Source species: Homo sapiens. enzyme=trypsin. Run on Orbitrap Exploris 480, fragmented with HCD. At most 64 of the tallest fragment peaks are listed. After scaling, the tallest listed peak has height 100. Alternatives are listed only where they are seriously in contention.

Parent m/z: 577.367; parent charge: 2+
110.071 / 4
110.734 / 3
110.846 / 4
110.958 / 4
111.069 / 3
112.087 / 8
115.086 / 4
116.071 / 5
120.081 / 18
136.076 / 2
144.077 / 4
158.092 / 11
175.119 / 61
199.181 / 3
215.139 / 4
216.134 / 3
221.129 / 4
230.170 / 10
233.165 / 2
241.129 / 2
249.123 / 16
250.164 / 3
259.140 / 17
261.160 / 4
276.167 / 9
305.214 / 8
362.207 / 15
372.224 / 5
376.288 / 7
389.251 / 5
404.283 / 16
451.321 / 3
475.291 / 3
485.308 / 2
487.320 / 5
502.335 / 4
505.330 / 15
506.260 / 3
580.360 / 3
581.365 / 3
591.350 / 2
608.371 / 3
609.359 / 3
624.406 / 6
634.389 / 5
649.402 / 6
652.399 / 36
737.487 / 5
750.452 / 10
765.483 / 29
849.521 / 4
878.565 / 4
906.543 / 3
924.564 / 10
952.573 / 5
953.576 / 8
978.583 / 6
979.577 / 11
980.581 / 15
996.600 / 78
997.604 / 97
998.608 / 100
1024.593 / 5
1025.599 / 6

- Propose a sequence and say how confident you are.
  [+304.2071]-VTFLITR
Match probability: 99%

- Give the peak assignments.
  175.119 [y1], 276.167 [y2], 389.251 [y3], 502.335 [y4], 649.402 [y5], 750.452 [y6], 404.283 [b1], 505.330 [b2], 652.399 [b3], 765.483 [b4], 878.565 [b5], 158.092 [y1-NH3], 259.140 [y2-NH3], 372.224 [y3-NH3], 485.308 [y4-NH3], 487.320 [b2-H2O], 634.389 [b3-H2O], 376.288 [a1], 624.406 [a3], 737.487 [a4], 362.207 [internal TFL], 475.291 [internal TFLI], 112.087 [Imm-R-NH3], 120.081 [Imm-F], 305.214 [tag ion]

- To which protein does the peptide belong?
  Retrotransposon Gag-like protein 8A (RTL8A, Q9BWD3), residues 65 to 71 (not unique: other genes encoding it, 2).

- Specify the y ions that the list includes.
  y1, y2, y3, y4, y5 and y6.

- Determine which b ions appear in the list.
  b1, b2, b3, b4 and b5.